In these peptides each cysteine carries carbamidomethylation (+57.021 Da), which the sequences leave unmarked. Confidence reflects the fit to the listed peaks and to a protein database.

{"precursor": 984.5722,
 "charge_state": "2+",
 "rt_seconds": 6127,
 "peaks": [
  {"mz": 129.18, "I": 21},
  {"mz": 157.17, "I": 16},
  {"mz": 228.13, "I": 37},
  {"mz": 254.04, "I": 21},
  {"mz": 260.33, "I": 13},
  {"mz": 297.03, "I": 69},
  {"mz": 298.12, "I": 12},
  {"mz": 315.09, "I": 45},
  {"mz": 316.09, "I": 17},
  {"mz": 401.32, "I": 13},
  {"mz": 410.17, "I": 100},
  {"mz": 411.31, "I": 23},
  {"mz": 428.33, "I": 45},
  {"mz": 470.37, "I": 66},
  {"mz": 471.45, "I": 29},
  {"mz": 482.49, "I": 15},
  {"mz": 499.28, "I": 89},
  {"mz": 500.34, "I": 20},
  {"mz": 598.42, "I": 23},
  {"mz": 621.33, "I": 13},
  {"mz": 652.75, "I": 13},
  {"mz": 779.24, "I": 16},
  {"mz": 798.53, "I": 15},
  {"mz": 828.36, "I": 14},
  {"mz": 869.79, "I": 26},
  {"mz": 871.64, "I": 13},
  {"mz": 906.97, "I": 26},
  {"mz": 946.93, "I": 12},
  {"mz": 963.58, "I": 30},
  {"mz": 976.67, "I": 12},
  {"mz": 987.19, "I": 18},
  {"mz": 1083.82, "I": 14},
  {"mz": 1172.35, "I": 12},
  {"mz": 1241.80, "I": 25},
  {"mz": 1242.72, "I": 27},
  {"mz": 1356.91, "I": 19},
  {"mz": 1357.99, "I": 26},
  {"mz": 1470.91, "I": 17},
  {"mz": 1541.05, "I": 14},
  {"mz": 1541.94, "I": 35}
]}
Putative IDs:
1. [Carbamyl]-LASIALDGTDVASIKPLLK [90%]
Molecular formula: C88H154N22O28 | Bond coverage: 13 of 18 | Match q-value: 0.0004 | From protein: Large ribosomal subunit protein uL10 (rplJ, A9W8N6) | Location: 57-75 | Order not shown by the fragments: G8-T9, D10-V11, S13-I14, P16-L17, L18-K19
Peak identities: b4-H2O = 410.17, b5 = 499.28, y4 = 470.37, b3 = 315.09, b4 = 428.33, b2 = 228.13, y4 isotope = 471.45, y8 = 869.79, y12 = 1241.80, b4-H2O isotope = 411.31, y5 = 598.42, a1 or y1-H2O = 129.18, b5 isotope = 500.34, y13 = 1356.91, b1 = 157.17, y7 = 798.53, y15 = 1541.05, y10 = 1083.82, y2 = 260.33, y12++ = 621.33

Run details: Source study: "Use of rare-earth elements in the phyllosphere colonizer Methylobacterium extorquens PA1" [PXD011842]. Sample origin: Methylorubrum extorquens PA1. Conditions of this sample: strain: PA1; material: bacterial cells. Protease: trypsin. Peptides were fragmented with HCD and the spectra were recorded on Orbitrap Fusion. Fragment masses are of low resolution, good to about 0.5 m/z.